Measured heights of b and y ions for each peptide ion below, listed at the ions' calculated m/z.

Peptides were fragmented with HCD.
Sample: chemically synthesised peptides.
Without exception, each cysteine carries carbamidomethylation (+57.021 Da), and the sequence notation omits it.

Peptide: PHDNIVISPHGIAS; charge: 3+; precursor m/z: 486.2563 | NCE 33
```text
mass=106.050, height=230 = y1+
mass=177.087, height=120 = y2+
mass=232.598, height=30 = b4++
mass=235.119, height=380 = b2+
mass=289.140, height=30 = b5++
mass=338.674, height=20 = b6++
mass=350.146, height=130 = b3+
mass=391.214, height=20 = y8++
mass=438.732, height=10 = b8++
mass=464.189, height=579 = b4+
mass=484.251, height=210 = y5+
mass=555.788, height=70 = b10++
mass=577.273, height=999 = b5+
mass=581.304, height=290 = y6+
mass=584.299, height=150 = b11++
mass=640.841, height=30 = b12++
mass=668.336, height=170 = y7+
mass=676.341, height=260 = b6+
mass=781.420, height=300 = y8+
mass=789.425, height=30 = b7+
mass=876.457, height=30 = b8+
mass=880.489, height=30 = y9+
```

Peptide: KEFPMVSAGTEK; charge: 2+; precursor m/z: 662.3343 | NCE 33
```text
mass=147.113, height=120 = y1+
mass=258.145, height=230 = b2+
mass=276.155, height=60 = y2+
mass=405.213, height=400 = b3+
mass=434.225, height=160 = y4+
mass=460.231, height=240 = y9++
mass=502.266, height=10 = b4+
mass=505.262, height=150 = y5+
mass=533.766, height=140 = y10++
mass=592.294, height=380 = y6+
mass=633.307, height=40 = b5+
mass=691.362, height=190 = y7+
mass=732.375, height=60 = b6+
mass=819.407, height=20 = b7+
mass=822.403, height=160 = y8+
mass=890.444, height=20 = b8+
mass=919.455, height=999 = y9+
mass=947.466, height=20 = b9+
mass=1048.513, height=60 = b10+
mass=1066.524, height=390 = y10+
mass=1177.556, height=70 = b11+
mass=1195.566, height=170 = y11+
```

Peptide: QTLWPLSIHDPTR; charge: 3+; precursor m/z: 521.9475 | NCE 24
```text
mass=175.119, height=20 = y1+
mass=230.114, height=40 = b2+
mass=313.156, height=50 = y5++
mass=343.198, height=20 = b3+
mass=373.219, height=100 = y3+
mass=413.214, height=50 = y7++
mass=469.756, height=30 = y8++
mass=488.246, height=40 = y4+
mass=518.283, height=999 = y9++
mass=611.322, height=170 = y10++
mass=625.305, height=70 = y5+
mass=667.864, height=60 = y11++
mass=718.388, height=20 = y12++
mass=738.389, height=20 = y6+
mass=825.421, height=50 = y7+
mass=1035.558, height=30 = y9+
```

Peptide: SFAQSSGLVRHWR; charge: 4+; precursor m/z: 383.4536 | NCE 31
```text
mass=175.119, height=400 = y1+
mass=235.108, height=480 = b2+
mass=249.632, height=30 = y3++
mass=306.145, height=160 = b3+
mass=327.683, height=90 = y4++
mass=361.198, height=120 = y2+
mass=377.217, height=320 = y5++
mass=433.759, height=200 = y6++
mass=462.270, height=999 = y7++
mass=498.257, height=210 = y3+
mass=505.786, height=649 = y8++
mass=549.302, height=929 = y9++
mass=613.331, height=150 = y10++
mass=648.850, height=30 = y11++
```

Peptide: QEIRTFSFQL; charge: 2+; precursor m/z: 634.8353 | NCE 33
```text
mass=132.102, height=260 = y1+
mass=258.108, height=120 = b2+
mass=260.160, height=170 = y2+
mass=371.193, height=30 = b3+
mass=388.208, height=20 = b6++
mass=431.725, height=70 = b7++
mass=505.259, height=220 = b8++
mass=527.294, height=60 = b4+
mass=569.288, height=60 = b9++
mass=628.341, height=50 = b5+
mass=775.410, height=180 = b6+
mass=862.442, height=709 = b7+
mass=898.478, height=160 = y7+
mass=1009.510, height=999 = b8+
mass=1011.562, height=260 = y8+
mass=1137.569, height=190 = b9+
mass=1140.605, height=70 = y9+
```

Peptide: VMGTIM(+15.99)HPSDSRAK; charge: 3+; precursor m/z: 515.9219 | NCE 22
```text
mass=231.116, height=140 = b2+
mass=380.701, height=20 = y7++
mass=461.283, height=10 = y4+
mass=522.748, height=30 = y9++
mass=579.290, height=30 = y10++
mass=629.814, height=30 = y11++
mass=658.325, height=999 = y12++
mass=723.845, height=210 = y13++
mass=760.395, height=10 = y7+
```

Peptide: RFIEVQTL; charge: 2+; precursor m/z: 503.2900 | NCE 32
```text
mass=132.102, height=250 = y1+
mass=233.150, height=420 = y2+
mass=273.655, height=30 = b4++
mass=304.177, height=30 = b2+
mass=323.190, height=30 = b5++
mass=417.261, height=130 = b3+
mass=437.743, height=30 = b7++
mass=546.303, height=999 = b4+
mass=645.372, height=789 = b5+
mass=773.430, height=779 = b6+
mass=874.478, height=120 = b7+
```